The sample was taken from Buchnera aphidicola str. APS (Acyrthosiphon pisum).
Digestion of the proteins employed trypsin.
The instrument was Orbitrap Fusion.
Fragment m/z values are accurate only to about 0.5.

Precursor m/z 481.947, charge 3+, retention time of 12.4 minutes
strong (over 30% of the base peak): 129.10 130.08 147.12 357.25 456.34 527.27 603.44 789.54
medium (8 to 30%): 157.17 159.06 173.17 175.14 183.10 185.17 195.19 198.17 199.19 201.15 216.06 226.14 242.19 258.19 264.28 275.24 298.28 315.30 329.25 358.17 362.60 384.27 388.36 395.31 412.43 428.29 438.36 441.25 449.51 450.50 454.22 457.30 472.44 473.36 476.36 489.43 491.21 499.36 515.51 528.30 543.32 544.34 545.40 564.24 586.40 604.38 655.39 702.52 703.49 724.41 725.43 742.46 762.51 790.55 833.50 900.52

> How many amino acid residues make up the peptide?
13 residues in total.

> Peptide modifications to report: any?
Negative.

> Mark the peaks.
147.12: y1+ +K | 275.24: y2+ +K | 388.36: y3+ +L | 489.43: y4+ +T | 603.44: y5+ +N | 702.52: y6+ +V | 789.54: y7+ +S | 395.31: y7++ | 544.34: y10++ +VAQ | 357.25: b3+ +RAE | 456.34: b4+ +V | 527.27: b5+ +A | 655.39: b6+ +Q | 742.46: b7+ +S | 586.40: y5-NH3+ | 724.41: b7-H2O+ | 412.43: b8-H2O++ | 329.25: a3+ | 428.29: a4+ | 499.36: a5+ | 129.10: a1+ or y1-H2O+ | 264.28: b5++ or y7+++ | 358.17: b3+ iso1 | 457.30: b4+ iso1 | 528.30: b5+ iso1 | 604.38: y5+ iso1 | 725.43: b7-H2O+ iso1 | 790.55: y7+ iso1

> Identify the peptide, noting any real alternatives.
{"RAEVAQSVNTLKK": "very high"}

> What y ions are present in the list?
y1, y2, y3, y4, y5, y6, y7 and y10.

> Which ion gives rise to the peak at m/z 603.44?
At m/z 603.44 the ion is y5+, which denotes the last 5 residues (NTLKK), charge 1+.

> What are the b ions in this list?
b3, b4, b5, b6 and b7.

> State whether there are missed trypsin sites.
2, located after R1 and K12.